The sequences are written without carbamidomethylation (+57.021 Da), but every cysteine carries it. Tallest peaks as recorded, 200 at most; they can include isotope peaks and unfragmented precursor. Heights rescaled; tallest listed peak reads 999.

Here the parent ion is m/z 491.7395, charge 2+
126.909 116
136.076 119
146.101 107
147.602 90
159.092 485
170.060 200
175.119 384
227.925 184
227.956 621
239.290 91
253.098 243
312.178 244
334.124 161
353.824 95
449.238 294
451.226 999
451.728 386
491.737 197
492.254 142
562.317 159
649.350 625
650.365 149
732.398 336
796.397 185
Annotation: y5 649.35, W immonium 159.09, y1 175.12, y3 449.24, y2 312.18, precursor 2+ 491.74, y6 796.40, b2 334.12, y4 562.32
ID: WM(+15.99)SLHHR - very strong
Modifications: oxidation on M2
Error: +4.2 ppm
Explained intensity: 41%
Backbone bonds with an ion: 6 of 6
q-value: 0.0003
Stretches of unproven order: none

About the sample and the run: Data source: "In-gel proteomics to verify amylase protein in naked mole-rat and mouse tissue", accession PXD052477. Species listed for the study: Mus musculus and Heterocephalus glaber. Conditions of this sample: extract: in-gel tryptic digest. Proteolysis was carried out with trypsin. The mass spectrometer used was Orbitrap Exploris 480, with HCD as the fragmentation method.